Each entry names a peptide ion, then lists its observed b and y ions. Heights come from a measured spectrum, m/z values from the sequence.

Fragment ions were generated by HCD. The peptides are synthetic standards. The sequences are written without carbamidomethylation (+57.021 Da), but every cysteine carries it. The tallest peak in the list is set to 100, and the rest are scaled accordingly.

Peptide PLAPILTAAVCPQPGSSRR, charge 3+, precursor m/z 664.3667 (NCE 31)
<peaks>
175.1190,4 (y1)
211.1441,36 (b2)
282.1812,25 (b3)
330.1828,1 (y6^2+)
379.2340,2 (b4)
442.7385,1 (y8^2+)
492.3181,1 (b5)
522.7538,2 (y9^2+)
572.2880,2 (y10^2+)
607.8066,6 (y11^2+)
643.3251,10 (y12^2+)
659.3583,2 (y6)
693.8489,22 (y13^2+)
750.3910,26 (y14^2+)
806.9330,10 (y15^2+)
855.4594,100 (y16^2+)
884.4697,2 (y8)
890.9780,47 (y17^2+)
947.5200,14 (y18^2+)
1044.5004,1 (y9)
1214.6058,1 (y11)
</peaks>

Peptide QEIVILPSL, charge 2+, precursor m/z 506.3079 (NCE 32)
<peaks>
132.1019,33 (y1)
219.1339,27 (y2)
258.1085,27 (b2)
316.1867,100 (y3)
371.1925,45 (b3)
470.2609,54 (b4)
583.3450,39 (b5)
696.4291,15 (b6)
</peaks>

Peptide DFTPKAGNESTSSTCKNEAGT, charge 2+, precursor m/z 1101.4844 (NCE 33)
<peaks>
263.1026,54 (b2)
364.1503,26 (b3)
491.2096,4 (y5)
619.3046,26 (y6)
660.3351,30 (b6)
717.3566,6 (b7)
779.3352,19 (y7)
807.3391,5 (y16^2+)
871.3865,5 (y17^2+)
880.3829,9 (y8)
913.4047,18 (b17^2+)
919.9129,100 (y18^2+)
960.4421,9 (b9)
967.4149,8 (y9)
970.4367,13 (y19^2+)
977.9260,22 (b18^2+)
1013.4446,20 (b19^2+)
1041.9553,5 (b20^2+)
1043.9709,10 (y20^2+)
1047.4741,4 (b10)
1054.4470,9 (y10)
1155.4946,6 (y11)
1242.5266,8 (y12)
1423.6335,3 (b14)
</peaks>

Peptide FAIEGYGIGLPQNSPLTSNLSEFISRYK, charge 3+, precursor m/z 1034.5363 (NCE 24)
<peaks>
147.1128,3 (y1)
219.1128,27 (b2)
332.1969,12 (b3)
461.2395,14 (b4)
518.2609,4 (b5)
553.3093,4 (y4)
672.3513,6 (y11^2+)
681.3243,12 (b6)
738.3457,13 (b7)
827.9436,4 (y14^2+)
851.4298,23 (b8)
871.4596,5 (y15^2+)
908.4512,13 (b9)
992.5104,5 (y17^2+)
1021.5353,20 (b10)
1041.0367,100 (y18^2+)
1097.5787,13 (y19^2+)
1126.0895,50 (y20^2+)
1182.6316,11 (y21^2+)
1211.1422,40 (y22^2+)
1321.1847,12 (y24^2+)
1385.7059,7 (y25^2+)
</peaks>

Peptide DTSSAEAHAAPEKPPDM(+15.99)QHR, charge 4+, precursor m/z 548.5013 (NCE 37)
<peaks>
175.1190,18 (y1)
217.0819,32 (b2)
312.1779,3 (y2)
400.1794,16 (y6^2+)
448.7058,100 (y7^2+)
510.5808,12 (y13^3+)
512.7533,9 (y8^2+)
534.2598,5 (y14^3+)
577.2740,5 (y15^3+)
577.2746,5 (y9^2+)
587.2719,9 (y4)
600.9531,7 (y16^3+)
625.8010,22 (y10^2+)
629.9637,11 (y17^3+)
658.9744,15 (y18^3+)
661.3195,18 (y11^2+)
696.8381,13 (y12^2+)
702.2988,6 (y5)
765.3676,10 (y13^2+)
799.3516,29 (y6)
800.8861,3 (y14^2+)
865.4073,3 (y15^2+)
896.4043,56 (y7)
1024.4993,2 (y8)
1250.5946,3 (y10)
</peaks>

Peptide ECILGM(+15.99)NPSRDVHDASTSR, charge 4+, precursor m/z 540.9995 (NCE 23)
<peaks>
290.0805,8 (b2)
387.1805,1 (y7^2+)
403.1646,3 (b3)
436.7147,14 (y8^2+)
450.2307,1 (y4)
481.2308,2 (y13^3+)
509.2344,2 (b13^3+)
521.2678,2 (y5)
530.2426,4 (y14^3+)
549.2498,100 (y15^3+)
586.9445,80 (y16^3+)
624.6391,48 (y17^3+)
636.2947,5 (y6)
645.2843,1 (b11^2+)
664.3211,1 (y12^2+)
677.9827,2 (y18^3+)
721.3426,2 (y13^2+)
823.3710,2 (y15^2+)
</peaks>

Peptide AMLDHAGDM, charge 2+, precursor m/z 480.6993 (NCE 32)
<peaks>
150.0583,34 (y1)
203.0849,32 (b2)
265.0853,8 (y2)
530.2028,40 (y5)
568.2548,13 (b5)
645.2297,33 (y6)
758.3138,100 (y7)
811.3403,16 (b8)
889.3542,17 (y8)
</peaks>

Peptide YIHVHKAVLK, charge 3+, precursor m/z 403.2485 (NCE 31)
<peaks>
147.1128,72 (y1)
260.1969,45 (y2)
277.1547,17 (b2)
279.7023,3 (y5^2+)
348.2318,13 (y6^2+)
359.2653,12 (y3)
389.7216,3 (b6^2+)
397.7660,18 (y7^2+)
414.2136,30 (b3)
425.2401,3 (b7^2+)
430.3024,39 (y4)
466.2954,100 (y8^2+)
474.7743,5 (b8^2+)
513.2820,5 (b4)
522.8375,24 (y9^2+)
558.3973,22 (y5)
650.3409,4 (b5)
695.4563,62 (y6)
794.5247,38 (y7)
</peaks>

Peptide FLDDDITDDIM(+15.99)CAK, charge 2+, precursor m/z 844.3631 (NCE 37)
<peaks>
147.1128,22 (y1)
218.1499,27 (y2)
261.1598,64 (b2)
376.1867,25 (b3)
378.1806,100 (y3)
525.2159,56 (y4)
606.2406,16 (b5)
638.3000,25 (y5)
753.3270,19 (y6)
868.3539,15 (y7)
969.4016,48 (y8)
</peaks>